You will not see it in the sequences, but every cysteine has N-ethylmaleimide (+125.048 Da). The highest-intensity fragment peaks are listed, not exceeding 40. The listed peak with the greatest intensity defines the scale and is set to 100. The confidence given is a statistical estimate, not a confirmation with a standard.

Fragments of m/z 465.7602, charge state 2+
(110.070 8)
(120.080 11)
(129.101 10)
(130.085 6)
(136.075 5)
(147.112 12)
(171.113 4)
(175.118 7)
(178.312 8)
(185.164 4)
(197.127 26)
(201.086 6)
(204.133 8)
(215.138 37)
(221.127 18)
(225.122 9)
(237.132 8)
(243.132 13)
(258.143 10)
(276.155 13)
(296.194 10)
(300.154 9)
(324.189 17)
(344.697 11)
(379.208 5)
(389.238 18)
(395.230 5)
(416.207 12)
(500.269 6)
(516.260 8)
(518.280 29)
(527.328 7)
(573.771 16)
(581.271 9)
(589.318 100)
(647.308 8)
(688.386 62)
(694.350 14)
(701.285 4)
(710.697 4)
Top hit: ELVAEIEK
Certainty: 99%
Chemical formula: C41H71N9O15
Monoisotopic mass: 929.5070 Da
Matched intensity: 66%
Cleavages seen: 6 of 7
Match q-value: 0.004
Neutral mass: 929.506 Da
Assignments: 129.101 is y1-H2O; 130.085 is y1-NH3; 147.112 is y1; 171.113 is int. VA; 201.086 is int. AE; 215.138 is a2; 225.122 is b2-H2O; 243.132 is b2; 258.143 is y2-H2O; 276.155 is y2; 300.154 is int. VAE; 324.189 is b3-H2O; 344.697 is y6^2+; 389.238 is y3; 395.230 is b4-H2O; 500.269 is y4-H2O; 518.280 is y4; 589.318 is y5; 688.386 is y6

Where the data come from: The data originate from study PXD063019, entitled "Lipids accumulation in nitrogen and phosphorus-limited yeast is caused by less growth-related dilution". Organisms in this study: Yarrowia lipolytica and Rhodotorula toruloides. Sample conditions: strain: IFO0880; material: cells; method: label-free data-dependent acquisition, Orbitrap Fusion Lumos. Proteolysis was carried out with trypsin. Which fragmentation method? HCD.